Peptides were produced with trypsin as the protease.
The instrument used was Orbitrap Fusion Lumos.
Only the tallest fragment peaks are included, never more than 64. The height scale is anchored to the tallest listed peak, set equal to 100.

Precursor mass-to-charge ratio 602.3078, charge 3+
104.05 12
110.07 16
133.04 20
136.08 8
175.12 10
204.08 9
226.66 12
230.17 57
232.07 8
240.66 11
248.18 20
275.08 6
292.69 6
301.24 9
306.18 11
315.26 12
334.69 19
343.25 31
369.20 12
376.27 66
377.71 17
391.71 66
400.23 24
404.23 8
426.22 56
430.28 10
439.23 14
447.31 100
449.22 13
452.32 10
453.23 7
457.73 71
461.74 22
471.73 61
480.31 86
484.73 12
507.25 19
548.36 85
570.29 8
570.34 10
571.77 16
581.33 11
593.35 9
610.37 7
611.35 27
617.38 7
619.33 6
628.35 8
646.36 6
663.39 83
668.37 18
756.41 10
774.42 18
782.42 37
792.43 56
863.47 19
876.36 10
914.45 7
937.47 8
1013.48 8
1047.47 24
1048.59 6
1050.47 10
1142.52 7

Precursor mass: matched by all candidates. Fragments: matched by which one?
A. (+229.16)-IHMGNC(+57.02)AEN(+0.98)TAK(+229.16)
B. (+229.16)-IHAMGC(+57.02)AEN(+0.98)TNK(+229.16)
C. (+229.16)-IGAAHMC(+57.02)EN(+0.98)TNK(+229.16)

The answer is (+229.16)-IHMGNC(+57.02)AEN(+0.98)TAK(+229.16), option A. b and y ions matched in the spectrum: 20 for A, 4 for B and 2 for C.

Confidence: confident
Fragment matches: 376.27 [y1] | 447.31 [y2] | 548.36 [y3] | 663.39 [y4] | 792.43 [y5] | 863.47 [y6] | 343.25 [b1] | 480.31 [b2] | 240.66 [b2^2] | 611.35 [b3] | 306.18 [b3^2] | 668.37 [b4] | 334.69 [b4^2] | 782.42 [b5] | 391.71 [b5^2] | 471.73 [b6^2] | 1013.48 [b7] | 507.25 [b7^2] | 1142.52 [b8] | 571.77 [b8^2] | 430.28 [y2-NH3] | 646.36 [y4-NH3] | 774.42 [y5-H2O] | 593.35 [b3-H2O] | 315.26 [a1] | 452.32 [a2] | 204.08 [C(+57.02)A-CO internal] | 232.07 [C(+57.02)A internal] | 275.08 [NC(+57.02) internal] | 104.05 [immonium M] | 110.07 [immonium H] | 133.04 [immonium C(cam)] | 230.17 [cleaved tag]